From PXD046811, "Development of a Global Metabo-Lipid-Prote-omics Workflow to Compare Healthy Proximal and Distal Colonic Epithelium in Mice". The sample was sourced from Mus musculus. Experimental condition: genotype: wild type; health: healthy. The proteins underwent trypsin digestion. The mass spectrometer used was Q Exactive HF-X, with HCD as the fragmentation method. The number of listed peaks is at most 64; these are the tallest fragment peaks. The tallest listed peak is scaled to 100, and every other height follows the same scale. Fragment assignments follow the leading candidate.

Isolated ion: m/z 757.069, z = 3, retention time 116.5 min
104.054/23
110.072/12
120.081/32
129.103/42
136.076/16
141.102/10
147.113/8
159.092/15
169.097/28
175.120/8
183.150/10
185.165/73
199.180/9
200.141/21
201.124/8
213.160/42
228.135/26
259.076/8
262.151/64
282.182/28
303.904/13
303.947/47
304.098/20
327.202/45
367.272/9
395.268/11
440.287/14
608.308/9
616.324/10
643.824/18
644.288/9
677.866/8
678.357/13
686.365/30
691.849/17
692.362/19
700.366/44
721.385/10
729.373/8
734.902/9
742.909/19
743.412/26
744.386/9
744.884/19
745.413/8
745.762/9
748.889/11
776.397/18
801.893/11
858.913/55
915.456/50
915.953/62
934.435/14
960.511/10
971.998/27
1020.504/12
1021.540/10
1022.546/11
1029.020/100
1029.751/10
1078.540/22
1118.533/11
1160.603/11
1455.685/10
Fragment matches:
175.120  y(1)+
262.151  y(2)+
692.362  y(6)+
744.386  y(12)++
801.893  y(13)++
858.913  y(14)++
915.456  y(15)++
971.998  y(16)++
1029.020  y(17)++
213.160  b(2)+
327.202  b(3)+
440.287  b(4)+
1020.504  y(17)-NH3++
185.165  a(2)+
200.141  int NL-CO
228.135  int NL
120.081  Imm-F
136.076  Imm-Y
915.953  y(15)++ isotope
Proposed peptide: IVNLLNDLYTRFDTLTDSR (99%)
Formula: C100H161N27O33
Bonds covered: 9 of 18
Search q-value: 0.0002
Protein match: Guanylate cyclase soluble subunit beta-1 (Gucy1b1, O54865)
Location: 446-464
Species: Mus musculus
Residues the ladder does not order: I1-V2, L8-D13, T14-D17